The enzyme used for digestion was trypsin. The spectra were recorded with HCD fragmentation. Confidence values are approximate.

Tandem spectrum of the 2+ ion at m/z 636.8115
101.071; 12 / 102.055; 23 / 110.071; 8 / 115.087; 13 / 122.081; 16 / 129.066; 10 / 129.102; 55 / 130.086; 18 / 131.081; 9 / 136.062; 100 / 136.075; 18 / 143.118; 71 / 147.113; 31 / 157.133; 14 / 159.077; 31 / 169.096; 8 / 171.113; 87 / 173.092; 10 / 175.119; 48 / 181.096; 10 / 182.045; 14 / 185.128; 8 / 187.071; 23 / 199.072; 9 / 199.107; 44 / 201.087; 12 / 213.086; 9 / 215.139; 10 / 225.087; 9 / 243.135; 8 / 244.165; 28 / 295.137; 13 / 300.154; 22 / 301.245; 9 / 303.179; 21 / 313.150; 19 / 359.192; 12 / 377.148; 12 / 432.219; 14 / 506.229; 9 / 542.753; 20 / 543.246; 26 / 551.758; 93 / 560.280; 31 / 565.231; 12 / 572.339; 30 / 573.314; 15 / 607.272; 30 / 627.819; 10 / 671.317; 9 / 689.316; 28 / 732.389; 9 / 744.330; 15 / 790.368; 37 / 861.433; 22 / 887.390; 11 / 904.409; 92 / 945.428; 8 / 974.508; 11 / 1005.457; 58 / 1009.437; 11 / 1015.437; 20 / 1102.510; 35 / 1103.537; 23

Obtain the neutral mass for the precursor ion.
1271.608 Da, the result of (m/z minus 1.00728) times 2.

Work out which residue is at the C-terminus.
R (arginine).

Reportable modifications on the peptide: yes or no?
The answer is no.

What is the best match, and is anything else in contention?
GLPTNTEQEGAR, 99%

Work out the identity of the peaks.
imm Q = 101.071; imm E = 102.055; internal GA = 129.066; a2 = 143.118; internal EG-CO = 159.077; b2 = 171.113; y1 = 175.119; internal PT-H2O = 181.096; internal EG = 187.071; internal PT = 199.107; internal PTN-H2O = 295.137; y3 = 303.179; internal PTN = 313.150; y4 = 432.219; y10-H2O²⁺ = 542.753; y5-NH3 = 543.246; y10²⁺ = 551.758; y5 = 560.280; y6 = 689.316; y7 = 790.368; y8-NH3 = 887.390; y8 = 904.409; y9 = 1005.457; y10 = 1102.510

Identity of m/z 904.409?
m/z: 904.409 | Ion: y8 | Description: the last 8 residues (NTEQEGAR), charge 1+

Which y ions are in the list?
y1, y3, y4, y5, y6, y7, y8, y9 and y10.

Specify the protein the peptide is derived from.
E2F/DP family winged-helix DNA-binding domain-containing protein (PANT1444_LOCUS12508, A0A7S0ESD6, Phaeocystis antarctica), residues 222 to 233.

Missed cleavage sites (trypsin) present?
No.